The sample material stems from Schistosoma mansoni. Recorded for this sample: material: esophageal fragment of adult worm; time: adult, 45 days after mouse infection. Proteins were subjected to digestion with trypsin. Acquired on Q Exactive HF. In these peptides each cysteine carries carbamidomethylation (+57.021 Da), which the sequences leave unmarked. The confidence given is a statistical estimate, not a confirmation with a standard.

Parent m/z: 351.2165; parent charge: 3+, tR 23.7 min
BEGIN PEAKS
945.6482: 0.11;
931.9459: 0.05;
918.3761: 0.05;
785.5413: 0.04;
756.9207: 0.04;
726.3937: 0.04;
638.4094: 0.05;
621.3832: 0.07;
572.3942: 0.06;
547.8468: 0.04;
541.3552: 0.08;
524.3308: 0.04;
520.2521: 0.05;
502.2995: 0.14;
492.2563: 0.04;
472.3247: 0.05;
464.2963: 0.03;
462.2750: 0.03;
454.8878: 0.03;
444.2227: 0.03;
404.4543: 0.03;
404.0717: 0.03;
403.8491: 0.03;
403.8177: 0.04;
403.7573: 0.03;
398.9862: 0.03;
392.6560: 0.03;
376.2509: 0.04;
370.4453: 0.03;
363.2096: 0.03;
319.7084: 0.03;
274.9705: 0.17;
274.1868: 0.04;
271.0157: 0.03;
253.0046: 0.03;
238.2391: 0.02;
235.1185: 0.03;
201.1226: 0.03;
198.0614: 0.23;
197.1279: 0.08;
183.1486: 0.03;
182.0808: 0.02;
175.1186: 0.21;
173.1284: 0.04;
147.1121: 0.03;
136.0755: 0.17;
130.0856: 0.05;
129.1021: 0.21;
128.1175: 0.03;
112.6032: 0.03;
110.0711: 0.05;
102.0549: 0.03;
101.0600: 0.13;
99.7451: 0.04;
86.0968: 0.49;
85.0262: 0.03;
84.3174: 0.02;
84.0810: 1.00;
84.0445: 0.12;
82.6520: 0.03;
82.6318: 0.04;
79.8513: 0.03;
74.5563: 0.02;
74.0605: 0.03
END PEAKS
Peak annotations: 175.1186 y1 | 541.3552 y4 | 638.4094 y5 | 319.7084 y5++ | 376.2509 y6++ | 462.2750 y8++ | 524.3308 y4-NH3 | 621.3832 y5-NH3 | 464.2963 int PPIR | 84.0810 Imm-K-NH3 | 86.0968 Imm-L/I
Matches:
* KGDIPPIRR (prob. 99%)
Modified residues: none
Chemical formula: C46H82N16O12
Monoisotopic mass: 1050.6298 Da
Explained intensity: 42%
Backbone bonds with an ion: 5 of 8
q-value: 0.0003
Neutral mass: 1050.628 Da